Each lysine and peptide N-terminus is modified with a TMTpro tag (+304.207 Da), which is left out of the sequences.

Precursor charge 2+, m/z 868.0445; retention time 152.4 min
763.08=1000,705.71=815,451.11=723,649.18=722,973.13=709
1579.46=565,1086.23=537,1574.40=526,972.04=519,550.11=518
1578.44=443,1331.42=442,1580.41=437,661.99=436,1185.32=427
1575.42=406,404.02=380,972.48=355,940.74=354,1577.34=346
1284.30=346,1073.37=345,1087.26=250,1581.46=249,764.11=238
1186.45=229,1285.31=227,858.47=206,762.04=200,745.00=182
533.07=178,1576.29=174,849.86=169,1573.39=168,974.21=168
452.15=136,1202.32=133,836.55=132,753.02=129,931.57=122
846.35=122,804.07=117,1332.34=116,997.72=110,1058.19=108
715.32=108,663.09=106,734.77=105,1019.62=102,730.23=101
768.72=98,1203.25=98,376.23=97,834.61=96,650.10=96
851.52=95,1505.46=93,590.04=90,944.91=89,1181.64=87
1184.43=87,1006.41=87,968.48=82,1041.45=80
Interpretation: VEETPLIVVK
Conf.: 0.99
Alternatives: none
Modified residues: only the fixed ones
Elemental formula: C68[13C]14H141N13[15N]4O22
Calculated mass: 1734.0788 Da
Matched intensity: 54%
Bond coverage: 8 of 9
Precursor neutral mass: 1734.074 Da
Fragment annotation:
763.08=1000 b4,705.71=815 n/a,451.11=723 y1,649.18=722 y3,973.13=709 b6
1579.46=565 n/a,1086.23=537 b7,1574.40=526 n/a,972.04=519 n/a,550.11=518 y2
1578.44=443 n/a,1331.42=442 y9,1580.41=437 n/a,661.99=436 b3,1185.32=427 b8
1575.42=406 n/a,404.02=380 b1,972.48=355 y6,940.74=354 n/a,1577.34=346 n/a
1284.30=346 b9,1073.37=345 y7,1087.26=250 b7 M+1,1581.46=249 n/a,764.11=238 b4 M+1
1186.45=229 b8 M+1,1285.31=227 b9 M+1,858.47=206 n/a,762.04=200 n/a,745.00=182 b4-H2O
533.07=178 b2,1576.29=174 n/a,849.86=169 n/a,1573.39=168 n/a,974.21=168 b6 M+1
452.15=136 y1 M+1,1202.32=133 y8,836.55=132 n/a,753.02=129 n/a,931.57=122 n/a
846.35=122 n/a,804.07=117 n/a,1332.34=116 y9 M+1,997.72=110 n/a,1058.19=108 n/a
715.32=108 n/a,663.09=106 b3 M+1,734.77=105 n/a,1019.62=102 n/a,730.23=101 n/a
768.72=98 n/a,1203.25=98 y8 M+1,376.23=97 n/a,834.61=96 n/a,650.10=96 y3 M+1
851.52=95 n/a,1505.46=93 n/a,590.04=90 n/a,944.91=89 n/a,1181.64=87 n/a
1184.43=87 y8-H2O,1006.41=87 n/a,968.48=82 n/a,1041.45=80 n/a

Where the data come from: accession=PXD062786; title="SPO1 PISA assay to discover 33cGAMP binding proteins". Origin (species): Bacillus phage SPO1. The protein sample was treated with trypsin for digestion. Acquisition details: instrument Orbitrap Eclipse, fragmentation CID. The fragment scans are low resolution (about ±0.5 m/z).